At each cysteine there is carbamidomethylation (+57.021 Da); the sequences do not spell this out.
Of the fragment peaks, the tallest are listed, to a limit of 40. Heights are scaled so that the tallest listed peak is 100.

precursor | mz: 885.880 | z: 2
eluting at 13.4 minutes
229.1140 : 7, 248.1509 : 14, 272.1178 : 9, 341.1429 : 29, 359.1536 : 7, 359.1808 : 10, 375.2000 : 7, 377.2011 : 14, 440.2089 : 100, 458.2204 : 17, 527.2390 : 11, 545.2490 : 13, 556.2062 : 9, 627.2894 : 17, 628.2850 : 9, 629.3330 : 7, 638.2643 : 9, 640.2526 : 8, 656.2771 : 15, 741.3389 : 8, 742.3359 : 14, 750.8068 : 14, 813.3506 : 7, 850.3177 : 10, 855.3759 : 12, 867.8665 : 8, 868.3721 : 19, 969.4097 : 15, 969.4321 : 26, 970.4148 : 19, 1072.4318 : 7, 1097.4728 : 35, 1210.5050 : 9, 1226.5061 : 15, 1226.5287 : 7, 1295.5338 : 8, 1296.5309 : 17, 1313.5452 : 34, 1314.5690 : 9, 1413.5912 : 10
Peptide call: (+42.01)-SAASVSEQNNNSYETK, probability 99%
PTMs: acetylation on the N-terminus
Formula: C71H111N21O32
Matched intensity: 62%
Cleavages seen: 10 of 15
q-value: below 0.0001
Order not shown by the fragments: S1-A3, S12-Y13, E14-K16
Peak identities: 272.1178: b3, 341.1429: b4-H2O, 359.1536: b4, 377.2011: y3, 440.2089: b5-H2O, 458.2204: b5, 527.2390: b6-H2O, 545.2490: b6, 627.2894: y5, 656.2771: b7-H2O, 741.3389: y6, 855.3759: y7, 969.4321: y8, 1097.4728: y9, 1226.5287: y10, 1295.5338: y11-H2O, 1296.5309: y11-NH3, 1313.5452: y11

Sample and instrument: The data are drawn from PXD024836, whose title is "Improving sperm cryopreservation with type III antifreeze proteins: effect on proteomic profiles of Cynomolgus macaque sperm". Sample details: organism: Macaca fascicularis; material: sperm. Proteolytic enzyme: trypsin. The instrument was timsTOF Pro.